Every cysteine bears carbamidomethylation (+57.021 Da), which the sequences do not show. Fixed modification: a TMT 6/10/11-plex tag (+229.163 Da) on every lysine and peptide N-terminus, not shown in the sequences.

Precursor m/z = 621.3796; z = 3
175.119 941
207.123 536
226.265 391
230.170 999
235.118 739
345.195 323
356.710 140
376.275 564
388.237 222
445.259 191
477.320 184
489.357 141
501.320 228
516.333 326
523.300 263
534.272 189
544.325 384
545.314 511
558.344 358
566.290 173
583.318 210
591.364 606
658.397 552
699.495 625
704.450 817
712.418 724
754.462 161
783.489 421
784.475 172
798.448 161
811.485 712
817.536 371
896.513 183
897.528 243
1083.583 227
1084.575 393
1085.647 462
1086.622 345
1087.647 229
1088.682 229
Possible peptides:
1. SALGPGVPHIINTK: very strong, 99%
PTMs: only the fixed ones; Monoisotopic mass: 1861.1191 Da; Explained intensity: 41%; Bond coverage: 10 of 13; From protein: DNA-directed RNA polymerase I subunit RPA49 (POLR1E, Q9GZS1); Position in protein: 296-309; Taxon: Homo sapiens
Fragment annotation: {"whole tag": 230.170, "y1": 376.275, "b2": 388.237, "y2": 477.320, "b3": 501.320, "b9^2+": 523.300, "b4": 558.344, "y3": 591.364, "y4": 704.450, "b6": 712.418, "a7": 783.489, "b7": 811.485, "y5": 817.536}

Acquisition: Source organism: Homo sapiens. Sample details: strain: SaOS-2; material: osteosarcoma cells; tmt mix: MST4 overexpression and empty vector control, three replicates each. The peptides come from proteins digested with trypsin. Peptides were fragmented with HCD and the spectra were recorded on Orbitrap Fusion.